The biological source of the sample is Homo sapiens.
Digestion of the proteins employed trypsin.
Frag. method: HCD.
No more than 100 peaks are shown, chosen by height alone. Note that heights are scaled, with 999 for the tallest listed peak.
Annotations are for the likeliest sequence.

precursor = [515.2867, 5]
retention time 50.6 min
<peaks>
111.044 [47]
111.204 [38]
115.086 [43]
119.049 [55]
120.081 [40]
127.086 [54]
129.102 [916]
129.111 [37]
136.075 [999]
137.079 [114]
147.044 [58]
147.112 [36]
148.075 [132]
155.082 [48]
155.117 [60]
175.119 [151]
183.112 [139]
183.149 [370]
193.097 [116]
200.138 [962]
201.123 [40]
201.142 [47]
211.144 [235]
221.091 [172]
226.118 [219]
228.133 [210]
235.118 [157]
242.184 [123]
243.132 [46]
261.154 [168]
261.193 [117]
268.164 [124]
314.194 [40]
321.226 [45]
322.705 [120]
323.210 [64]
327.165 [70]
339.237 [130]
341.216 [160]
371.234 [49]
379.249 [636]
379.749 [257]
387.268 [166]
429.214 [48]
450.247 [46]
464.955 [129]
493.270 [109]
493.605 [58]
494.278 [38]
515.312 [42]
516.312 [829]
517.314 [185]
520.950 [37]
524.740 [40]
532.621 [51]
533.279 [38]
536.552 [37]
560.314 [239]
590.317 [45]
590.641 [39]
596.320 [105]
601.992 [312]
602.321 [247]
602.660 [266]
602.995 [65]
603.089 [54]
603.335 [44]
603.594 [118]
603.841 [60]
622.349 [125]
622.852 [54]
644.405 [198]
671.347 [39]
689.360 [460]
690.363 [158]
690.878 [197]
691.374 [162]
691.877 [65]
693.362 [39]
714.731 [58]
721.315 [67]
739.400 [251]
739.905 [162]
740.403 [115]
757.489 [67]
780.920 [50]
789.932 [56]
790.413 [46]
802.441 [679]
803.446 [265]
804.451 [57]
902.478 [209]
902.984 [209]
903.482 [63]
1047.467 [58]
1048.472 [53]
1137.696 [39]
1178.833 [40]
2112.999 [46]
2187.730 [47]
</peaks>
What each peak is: imm Y = 136.08, y6++ = 379.25, y15+++ = 601.99, y15+++ 2nd isotope = 602.66, y6++ isotope = 379.75, y12++ = 739.40, y15+++ isotope = 602.32, y15++ isotope = 902.98, y15++ = 902.48, y5+ = 644.41, y11++ = 690.88, b2+ = 221.09, y3+ = 387.27, y11++ isotope = 691.37, y12++ isotope = 739.91, y1+ = 175.12, int PLK = 339.24, y10++ = 622.35, int GPL = 268.16, y5++ = 322.71, a2+ = 193.10, y12++ 2nd isotope = 740.40, imm Y isotope = 137.08, y12+++ = 493.27, int PQT = 327.17, int PHLEED = 721.32, y6+ = 757.49, y15+++ 3rd isotope = 603.00, y11++ 2nd isotope = 691.88, y5++ isotope = 323.21, y15++ 2nd isotope = 903.48, y12+++ isotope = 493.61, y18+++ = 714.73, y13++ = 789.93, y10++ isotope = 622.85, y13-H2O++ = 780.92, y5-NH3++ = 314.19, imm R = 129.11
Peptide matches:
1) YGPLKPLPQTPHLEEDLKEVLR (99%)
Molecular formula: C118H190N30O34
Intensity explained: 42%
Bond coverage: 11 of 21
Source protein: Myb-related protein B (MYBL2, P10244)
Position in protein: 529-550
Neutral mass: 2571.397 Da
Order not fixed by the main ion series: Y1-G2, P3-L4, K5-L7, P8-Q9, L13-D16, K18-E19, V20-L21